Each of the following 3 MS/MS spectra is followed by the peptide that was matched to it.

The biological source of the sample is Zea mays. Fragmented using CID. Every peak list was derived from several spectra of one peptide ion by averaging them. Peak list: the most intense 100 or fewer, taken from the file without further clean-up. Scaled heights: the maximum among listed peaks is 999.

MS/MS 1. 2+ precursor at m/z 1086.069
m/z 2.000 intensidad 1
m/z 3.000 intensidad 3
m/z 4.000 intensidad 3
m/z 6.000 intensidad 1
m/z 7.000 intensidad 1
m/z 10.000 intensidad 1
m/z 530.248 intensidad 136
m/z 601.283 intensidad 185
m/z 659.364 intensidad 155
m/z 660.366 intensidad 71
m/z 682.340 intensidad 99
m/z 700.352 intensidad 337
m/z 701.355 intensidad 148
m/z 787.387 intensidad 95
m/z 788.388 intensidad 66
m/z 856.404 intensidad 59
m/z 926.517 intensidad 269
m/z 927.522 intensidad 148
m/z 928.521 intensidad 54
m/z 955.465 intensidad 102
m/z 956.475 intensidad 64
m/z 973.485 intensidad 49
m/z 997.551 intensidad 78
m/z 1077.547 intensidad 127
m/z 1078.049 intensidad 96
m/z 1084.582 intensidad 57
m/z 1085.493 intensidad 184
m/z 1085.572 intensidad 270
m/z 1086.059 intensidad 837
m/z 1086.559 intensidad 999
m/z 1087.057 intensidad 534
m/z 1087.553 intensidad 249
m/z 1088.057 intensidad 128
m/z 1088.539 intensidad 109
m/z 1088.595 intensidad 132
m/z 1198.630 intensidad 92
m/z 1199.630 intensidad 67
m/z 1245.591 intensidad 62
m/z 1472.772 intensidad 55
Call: AASTQAAVSSVNSAPAVTSGGPLK (prob. 90%)
Modified residues: none
Elemental formula: C91H155N27O34
Fragment assignments:
530.248 b6
601.283 b7
659.364 y7
660.366 y7 13C
682.340 b8-H2O
700.352 b8
701.355 b8 13C
787.387 b9
788.388 b9 13C
856.404 b10-H2O
926.517 y10
927.522 y10 13C
928.521 y10 13C2
955.465 b11-H2O
956.475 b11-H2O 13C
973.485 b11
997.551 y11
1077.547 p-NH3^2
1078.049 p-NH3^2 13C
1086.059 p^2
1086.559 p^2 13C
1087.057 p^2 13C2
1087.553 p^2 13C3
1198.630 y13
1199.630 y13 13C
1245.591 b14

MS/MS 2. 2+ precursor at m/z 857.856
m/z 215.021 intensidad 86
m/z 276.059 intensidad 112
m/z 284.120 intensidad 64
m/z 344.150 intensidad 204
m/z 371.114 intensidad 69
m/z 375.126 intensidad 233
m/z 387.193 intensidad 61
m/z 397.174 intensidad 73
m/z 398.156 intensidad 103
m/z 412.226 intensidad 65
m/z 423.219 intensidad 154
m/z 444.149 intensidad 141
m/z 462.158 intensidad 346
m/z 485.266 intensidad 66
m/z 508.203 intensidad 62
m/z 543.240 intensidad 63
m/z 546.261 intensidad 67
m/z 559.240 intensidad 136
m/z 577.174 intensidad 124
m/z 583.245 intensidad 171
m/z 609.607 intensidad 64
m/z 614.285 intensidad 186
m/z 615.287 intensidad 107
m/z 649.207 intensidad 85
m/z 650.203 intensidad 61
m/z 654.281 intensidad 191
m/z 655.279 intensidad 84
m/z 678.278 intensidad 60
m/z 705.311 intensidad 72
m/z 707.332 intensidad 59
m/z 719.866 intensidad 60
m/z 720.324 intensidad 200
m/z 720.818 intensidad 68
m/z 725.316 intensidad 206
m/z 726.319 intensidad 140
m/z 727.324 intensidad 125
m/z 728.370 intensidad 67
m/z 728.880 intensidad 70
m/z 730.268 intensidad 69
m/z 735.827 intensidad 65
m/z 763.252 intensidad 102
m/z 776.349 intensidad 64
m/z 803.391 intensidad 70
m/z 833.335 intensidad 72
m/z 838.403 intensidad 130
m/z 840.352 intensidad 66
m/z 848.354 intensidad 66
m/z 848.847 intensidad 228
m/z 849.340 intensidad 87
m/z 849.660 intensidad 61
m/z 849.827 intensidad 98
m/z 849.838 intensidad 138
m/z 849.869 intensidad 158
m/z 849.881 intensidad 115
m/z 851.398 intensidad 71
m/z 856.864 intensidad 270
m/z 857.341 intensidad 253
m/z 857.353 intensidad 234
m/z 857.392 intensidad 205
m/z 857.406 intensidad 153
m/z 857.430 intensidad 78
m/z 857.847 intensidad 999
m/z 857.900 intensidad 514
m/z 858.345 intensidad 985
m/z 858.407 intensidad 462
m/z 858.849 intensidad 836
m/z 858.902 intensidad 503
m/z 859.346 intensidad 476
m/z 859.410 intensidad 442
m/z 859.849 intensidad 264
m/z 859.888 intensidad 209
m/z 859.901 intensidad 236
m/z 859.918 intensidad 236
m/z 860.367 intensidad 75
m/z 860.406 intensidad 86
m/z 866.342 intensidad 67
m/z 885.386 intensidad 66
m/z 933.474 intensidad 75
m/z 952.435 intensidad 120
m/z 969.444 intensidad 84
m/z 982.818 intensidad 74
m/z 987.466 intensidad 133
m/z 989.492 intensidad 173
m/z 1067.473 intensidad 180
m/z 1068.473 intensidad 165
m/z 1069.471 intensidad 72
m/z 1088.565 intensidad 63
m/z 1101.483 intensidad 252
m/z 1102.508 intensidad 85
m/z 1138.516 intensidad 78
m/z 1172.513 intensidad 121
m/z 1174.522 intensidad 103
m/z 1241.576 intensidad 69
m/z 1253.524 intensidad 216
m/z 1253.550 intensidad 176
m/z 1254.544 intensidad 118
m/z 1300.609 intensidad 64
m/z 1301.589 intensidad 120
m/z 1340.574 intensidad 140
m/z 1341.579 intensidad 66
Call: C[+57.0215]DVSN[+0.9840]ADNLAAC[+57.0215]FEK (prob. 99%)
Modified residues: carbamidomethylation on C1, deamidation on N5 and carbamidomethylation on C12
Elemental formula: C69H107N19O28S2
Fragment assignments:
276.059 b2
375.126 b3
423.219 y3
444.149 b4-H2O
462.158 b4
577.174 b5
583.245 y4
654.281 y5
655.279 y5 13C
707.332 y6-H2O
720.324 y13^2
720.818 y13^2 13C
725.316 y6
726.319 y6 13C
727.324 y6 13C2
763.252 b7
838.403 y7
848.847 p-H2O^2
849.340 p-H2O^2 13C
849.827 p-H2O^2 13C2
849.838 p-H2O^2 13C2
857.847 p^2
858.345 p^2 13C
858.849 p^2 13C2
859.346 p^2 13C3
952.435 y8
1067.473 y9
1068.473 y9 13C
1069.471 y9 13C2
1138.516 y10
1253.550 y11
1254.544 y11 13C
1340.574 y12
1341.579 y12 13C

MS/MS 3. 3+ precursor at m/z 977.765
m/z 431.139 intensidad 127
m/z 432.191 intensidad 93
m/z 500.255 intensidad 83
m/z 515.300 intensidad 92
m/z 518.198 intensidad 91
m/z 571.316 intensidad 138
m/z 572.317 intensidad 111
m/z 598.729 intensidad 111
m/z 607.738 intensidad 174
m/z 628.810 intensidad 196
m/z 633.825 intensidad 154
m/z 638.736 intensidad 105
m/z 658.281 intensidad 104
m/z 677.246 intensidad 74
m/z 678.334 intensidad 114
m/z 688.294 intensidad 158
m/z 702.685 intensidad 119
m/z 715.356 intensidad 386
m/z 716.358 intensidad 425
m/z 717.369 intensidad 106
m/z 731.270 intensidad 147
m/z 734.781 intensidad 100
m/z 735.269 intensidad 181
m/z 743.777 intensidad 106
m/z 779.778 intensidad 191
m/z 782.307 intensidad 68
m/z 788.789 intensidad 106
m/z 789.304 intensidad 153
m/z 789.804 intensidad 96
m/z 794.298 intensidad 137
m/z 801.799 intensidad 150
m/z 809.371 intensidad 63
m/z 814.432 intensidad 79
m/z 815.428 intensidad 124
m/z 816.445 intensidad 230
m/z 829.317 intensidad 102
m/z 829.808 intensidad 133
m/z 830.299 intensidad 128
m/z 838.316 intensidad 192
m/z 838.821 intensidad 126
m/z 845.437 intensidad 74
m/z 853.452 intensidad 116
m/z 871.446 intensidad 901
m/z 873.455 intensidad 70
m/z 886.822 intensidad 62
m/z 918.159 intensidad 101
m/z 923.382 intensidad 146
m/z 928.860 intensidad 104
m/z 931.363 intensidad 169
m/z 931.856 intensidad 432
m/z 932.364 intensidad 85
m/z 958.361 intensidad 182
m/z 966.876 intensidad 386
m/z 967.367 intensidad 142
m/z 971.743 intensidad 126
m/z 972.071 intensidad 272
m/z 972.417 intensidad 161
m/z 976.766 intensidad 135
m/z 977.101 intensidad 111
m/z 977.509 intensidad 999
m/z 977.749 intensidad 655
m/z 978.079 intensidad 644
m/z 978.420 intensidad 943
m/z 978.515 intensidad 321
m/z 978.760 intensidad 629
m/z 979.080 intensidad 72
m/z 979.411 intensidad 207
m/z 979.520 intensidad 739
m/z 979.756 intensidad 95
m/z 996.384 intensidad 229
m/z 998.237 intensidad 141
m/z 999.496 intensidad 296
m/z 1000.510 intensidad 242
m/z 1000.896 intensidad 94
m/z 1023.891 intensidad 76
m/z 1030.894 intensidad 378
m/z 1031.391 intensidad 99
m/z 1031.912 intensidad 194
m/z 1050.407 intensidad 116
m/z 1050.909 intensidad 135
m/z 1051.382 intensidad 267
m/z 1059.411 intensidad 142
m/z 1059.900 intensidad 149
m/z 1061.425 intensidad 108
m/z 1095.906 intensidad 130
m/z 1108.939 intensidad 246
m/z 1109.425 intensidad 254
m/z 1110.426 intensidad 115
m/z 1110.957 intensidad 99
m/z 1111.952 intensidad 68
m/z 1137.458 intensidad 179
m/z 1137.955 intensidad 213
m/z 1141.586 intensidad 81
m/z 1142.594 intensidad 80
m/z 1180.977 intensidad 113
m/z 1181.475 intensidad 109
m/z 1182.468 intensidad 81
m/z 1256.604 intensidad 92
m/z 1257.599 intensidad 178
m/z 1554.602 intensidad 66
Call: AGDGAHPGYSDEGTC[+57.0215]TVDAAGAGVGSGPELR (prob. 90%)
Modified residues: carbamidomethylation on C15
Elemental formula: C119H183N37O48S
Fragment assignments:
500.255 y11^2
571.316 y5
598.729 b13-H2O^2
607.738 b13^2
628.810 y14^2
678.334 y15^2
715.356 y7
779.778 b16-H2O^2
788.789 b16^2
789.304 b16^2 13C
789.804 b16^2 13C2
814.432 y8
829.317 b17-H2O^2
829.808 b17-H2O^2 13C
830.299 b17-H2O^2 13C2
838.316 b17^2
838.821 b17^2 13C
853.452 y9-H2O
871.446 y9
886.822 b18-H2O^2
931.363 b19^2
966.876 b20^2
967.367 b20^2 13C
971.743 p-H2O^3
972.071 p-NH3^3
972.417 p-NH3^3 13C
977.749 p^3
978.079 p^3 13C
978.420 p^3 13C2
978.760 p^3 13C3
999.496 y11
1000.510 y11 13C
1030.894 b22^2
1031.391 b22^2 13C
1050.407 b23-H2O^2
1050.909 b23-H2O^2 13C
1059.411 b23^2
1059.900 b23^2 13C
1108.939 b24^2
1109.425 b24^2 13C
1137.458 b25^2
1137.955 b25^2 13C
1141.586 y13
1142.594 y13 13C
1180.977 b26^2
1181.475 b26^2 13C
1256.604 y14